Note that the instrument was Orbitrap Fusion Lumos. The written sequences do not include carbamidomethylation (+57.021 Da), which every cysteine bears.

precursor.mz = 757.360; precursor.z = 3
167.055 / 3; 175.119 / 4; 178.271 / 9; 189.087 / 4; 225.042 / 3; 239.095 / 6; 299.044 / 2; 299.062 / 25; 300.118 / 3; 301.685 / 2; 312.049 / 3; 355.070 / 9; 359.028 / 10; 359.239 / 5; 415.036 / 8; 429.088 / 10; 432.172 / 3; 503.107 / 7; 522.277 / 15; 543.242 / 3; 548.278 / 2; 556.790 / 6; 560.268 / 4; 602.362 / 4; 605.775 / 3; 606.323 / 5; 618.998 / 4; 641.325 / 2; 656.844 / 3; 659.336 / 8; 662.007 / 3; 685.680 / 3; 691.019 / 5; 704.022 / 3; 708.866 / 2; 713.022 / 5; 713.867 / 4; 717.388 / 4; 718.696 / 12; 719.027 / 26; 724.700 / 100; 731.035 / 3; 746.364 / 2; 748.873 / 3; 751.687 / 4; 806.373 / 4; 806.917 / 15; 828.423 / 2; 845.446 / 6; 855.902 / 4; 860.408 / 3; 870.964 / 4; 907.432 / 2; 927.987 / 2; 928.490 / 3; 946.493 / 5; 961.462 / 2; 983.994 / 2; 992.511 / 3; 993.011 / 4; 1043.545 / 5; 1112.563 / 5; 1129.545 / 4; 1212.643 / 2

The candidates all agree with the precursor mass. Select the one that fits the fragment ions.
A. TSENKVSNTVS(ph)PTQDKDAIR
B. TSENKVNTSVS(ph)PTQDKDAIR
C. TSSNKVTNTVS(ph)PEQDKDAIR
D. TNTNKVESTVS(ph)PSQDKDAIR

Choice A (TSENKVSNTVS(ph)PTQDKDAIR). b and y ions matched: 19 for A, 17 for B, 7 for C and 6 for D.

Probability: 99%
Annotation:
175.119	y1
189.087	b2
300.118	b3-H2O
301.685	y5^2
359.239	y3
432.172	b4
522.277	y9^2
543.242	b5-NH3
556.790	y10-H3PO4^2
560.268	b5
602.362	y5
605.775	y10^2
606.323	y11-H3PO4^2
641.325	b6-H2O
656.844	y12-H3PO4^2
659.336	b6
713.867	y13-H3PO4^2
717.388	y6
724.700	precursor-H3PO4^3
746.364	b7
751.687	precursor-NH3^3
806.373	y14^2
806.917	y15-H3PO4^2
828.423	y7-NH3
845.446	y7
855.902	y15^2
860.408	b8
870.964	y16-H3PO4^2
907.432	b17-H3PO4^2
927.987	y17-H3PO4^2
928.490	y8-H2O
946.493	y8
961.462	b9
992.511	y18-H3PO4^2
993.011	y18-H3PO4^2 iso1
1043.545	y9
1112.563	y10-H3PO4
1129.545	b11-H3PO4